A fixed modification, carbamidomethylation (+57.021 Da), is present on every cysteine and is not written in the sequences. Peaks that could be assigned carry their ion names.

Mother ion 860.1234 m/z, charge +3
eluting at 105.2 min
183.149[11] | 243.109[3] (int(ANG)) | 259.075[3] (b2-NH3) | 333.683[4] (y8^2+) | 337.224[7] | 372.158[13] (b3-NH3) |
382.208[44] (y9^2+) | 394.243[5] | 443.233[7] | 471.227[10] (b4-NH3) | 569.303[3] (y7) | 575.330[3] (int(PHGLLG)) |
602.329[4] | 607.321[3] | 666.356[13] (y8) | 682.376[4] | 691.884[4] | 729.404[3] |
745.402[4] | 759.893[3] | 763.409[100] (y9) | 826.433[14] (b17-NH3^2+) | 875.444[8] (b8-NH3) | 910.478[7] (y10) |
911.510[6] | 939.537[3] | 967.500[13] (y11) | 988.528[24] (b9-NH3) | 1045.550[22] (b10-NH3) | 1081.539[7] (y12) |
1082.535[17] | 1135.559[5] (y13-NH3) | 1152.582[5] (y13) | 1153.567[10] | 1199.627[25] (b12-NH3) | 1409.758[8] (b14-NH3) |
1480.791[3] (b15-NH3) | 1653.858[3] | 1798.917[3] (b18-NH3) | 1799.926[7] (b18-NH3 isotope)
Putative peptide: QM(ox)LVPHGLLGPGPIANGFPPGGPGGPK - 0.90
PTMs: oxidation on M2; Molecular formula: C118H184N32O31S; Calculated mass: 2577.3526 Da; Mass error: -1.6 ppm; Backbone bonds with an ion: 7 of 26; Observed mass: 2577.348 Da

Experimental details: Taxon: Homo sapiens. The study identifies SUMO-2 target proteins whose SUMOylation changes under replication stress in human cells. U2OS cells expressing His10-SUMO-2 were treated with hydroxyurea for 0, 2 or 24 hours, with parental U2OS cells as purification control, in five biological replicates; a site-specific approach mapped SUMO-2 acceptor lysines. The sample: strain: U2OS; treatment: hydroxyurea; time: 2 h; extract: His10-SUMO-2 conjugate purification (denaturing). Digestion enzyme: trypsin. Fragmented by HCD.